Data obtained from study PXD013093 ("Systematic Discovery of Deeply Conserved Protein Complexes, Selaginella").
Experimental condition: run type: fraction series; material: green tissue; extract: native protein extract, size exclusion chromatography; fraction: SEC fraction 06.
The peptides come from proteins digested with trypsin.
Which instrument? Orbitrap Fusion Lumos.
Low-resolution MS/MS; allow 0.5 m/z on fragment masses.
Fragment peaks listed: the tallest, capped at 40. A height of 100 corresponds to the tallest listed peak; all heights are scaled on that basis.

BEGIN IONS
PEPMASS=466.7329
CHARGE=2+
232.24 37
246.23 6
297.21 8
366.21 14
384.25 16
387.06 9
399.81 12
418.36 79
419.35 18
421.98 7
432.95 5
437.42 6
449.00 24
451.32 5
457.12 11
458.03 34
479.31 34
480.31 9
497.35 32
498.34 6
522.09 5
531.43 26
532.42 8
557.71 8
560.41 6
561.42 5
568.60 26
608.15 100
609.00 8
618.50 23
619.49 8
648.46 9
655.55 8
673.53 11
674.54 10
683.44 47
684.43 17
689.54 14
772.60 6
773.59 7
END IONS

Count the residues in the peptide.
8 amino acid residues.

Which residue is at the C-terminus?
Arginine, symbol R.

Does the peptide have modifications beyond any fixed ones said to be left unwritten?
Negative.

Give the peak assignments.
y2 232.24; b3-H2O 297.21; b4-H2O 384.25; y3 418.36; y3 13C 419.35; precursor-H2O²⁺ 458.03; b5-H2O 497.35; y4 531.43; y4 13C 532.42; y5 618.50; y5 13C 619.49; b6-H2O 683.44; y6 689.54

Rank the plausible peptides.
ENASLWGR, very strong

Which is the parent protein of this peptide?
Photosystem II protein D1 (psbA, C7B2F5), residues 9 to 16.

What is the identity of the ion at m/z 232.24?
The peak at m/z 232.24 is the ion y2, which here means the last 2 residues (GR), charge 1+.

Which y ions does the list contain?
y2, y3, y4, y5 and y6.

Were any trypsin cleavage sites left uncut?
None present.